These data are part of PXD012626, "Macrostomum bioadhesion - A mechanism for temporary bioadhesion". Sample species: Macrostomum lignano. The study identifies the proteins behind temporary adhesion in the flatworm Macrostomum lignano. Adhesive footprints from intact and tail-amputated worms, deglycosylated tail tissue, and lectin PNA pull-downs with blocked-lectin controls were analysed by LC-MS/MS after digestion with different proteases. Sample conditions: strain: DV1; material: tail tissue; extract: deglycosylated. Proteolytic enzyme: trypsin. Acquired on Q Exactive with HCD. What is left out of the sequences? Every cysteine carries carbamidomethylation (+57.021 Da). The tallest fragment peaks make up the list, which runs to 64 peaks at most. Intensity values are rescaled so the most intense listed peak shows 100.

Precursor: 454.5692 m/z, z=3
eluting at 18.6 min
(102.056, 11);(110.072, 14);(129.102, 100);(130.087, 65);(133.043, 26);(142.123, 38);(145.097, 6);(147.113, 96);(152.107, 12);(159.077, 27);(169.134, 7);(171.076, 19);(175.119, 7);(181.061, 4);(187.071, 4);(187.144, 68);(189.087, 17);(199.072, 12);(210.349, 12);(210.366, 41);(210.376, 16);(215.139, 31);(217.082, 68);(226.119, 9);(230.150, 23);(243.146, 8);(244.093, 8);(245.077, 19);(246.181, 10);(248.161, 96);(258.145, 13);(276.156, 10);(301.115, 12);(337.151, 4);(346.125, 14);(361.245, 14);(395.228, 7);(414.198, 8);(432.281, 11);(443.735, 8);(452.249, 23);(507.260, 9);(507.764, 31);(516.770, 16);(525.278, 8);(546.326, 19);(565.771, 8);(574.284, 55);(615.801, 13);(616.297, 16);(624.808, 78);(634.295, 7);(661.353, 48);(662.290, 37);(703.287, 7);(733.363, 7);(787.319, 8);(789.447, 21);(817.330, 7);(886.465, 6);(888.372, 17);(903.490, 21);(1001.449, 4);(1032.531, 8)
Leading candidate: ITDENKDNALTK (0.99)
Modified residues: none; Calculated mass: 1360.6834 Da; Share of listed intensity explained: 73%; Backbone bonds with an ion: 11 of 11; Neutral mass: 1360.686 Da
Assignments: y1 147.113, y2 248.161, y3 361.245, y4 432.281, y5 546.326, y6 661.353, y7 789.447, y7 2+ 395.228, y8 903.490, y8 2+ 452.249, y9 1032.531, y9 2+ 516.770, y10 2+ 574.284, y11 2+ 624.808, b2 215.139, b9 1001.449, y1-H2O 129.102, y1-NH3 130.087, y2-H2O 230.150, y8-NH3 886.465, y8-NH3 2+ 443.735, y9-H2O 2+ 507.764, y10-NH3 2+ 565.771, y11-H2O 2+ 615.801, y11-NH3 2+ 616.297, a2 187.144, int(TD-CO) 189.087, int(TD-H2O) 199.072, int(TD) 217.082, int(NK) 243.146, int(EN) 244.093, int(DE) 245.077, int(DNA) 301.115, int(TDE) 346.125, int(DNAL) 414.198, E immonium 102.056